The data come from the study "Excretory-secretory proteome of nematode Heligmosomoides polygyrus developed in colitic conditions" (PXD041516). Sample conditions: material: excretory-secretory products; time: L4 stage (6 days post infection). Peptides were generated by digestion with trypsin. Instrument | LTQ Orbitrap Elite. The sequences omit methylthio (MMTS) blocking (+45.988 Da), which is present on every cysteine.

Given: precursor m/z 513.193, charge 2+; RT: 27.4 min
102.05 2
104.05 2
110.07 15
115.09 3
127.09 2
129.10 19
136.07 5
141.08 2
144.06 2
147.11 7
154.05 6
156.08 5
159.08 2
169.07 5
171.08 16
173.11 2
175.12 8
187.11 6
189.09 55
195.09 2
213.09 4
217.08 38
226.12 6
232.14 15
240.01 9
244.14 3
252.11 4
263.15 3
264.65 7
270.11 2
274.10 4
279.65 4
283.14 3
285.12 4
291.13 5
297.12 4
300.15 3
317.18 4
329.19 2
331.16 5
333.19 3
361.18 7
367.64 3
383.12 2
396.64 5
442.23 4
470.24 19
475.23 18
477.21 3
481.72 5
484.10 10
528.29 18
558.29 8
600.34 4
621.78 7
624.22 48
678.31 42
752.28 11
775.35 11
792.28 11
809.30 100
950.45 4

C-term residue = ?
Arginine (R).

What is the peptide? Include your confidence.
SEGQCNEGR
Estimated confidence: near certain

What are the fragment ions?
- 175.12: y1
- 189.09: a2
- 217.08: b2
- 232.14: y2
- 274.10: b3
- 361.18: y3
- 367.64: y6-H2O 2+
- 396.64: y7-NH3 2+
- 475.23: y4
- 624.22: y5
- 752.28: y6
- 792.28: y7-NH3
- 809.30: y7

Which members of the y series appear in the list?
y1, y2, y3, y4, y5, y6 and y7.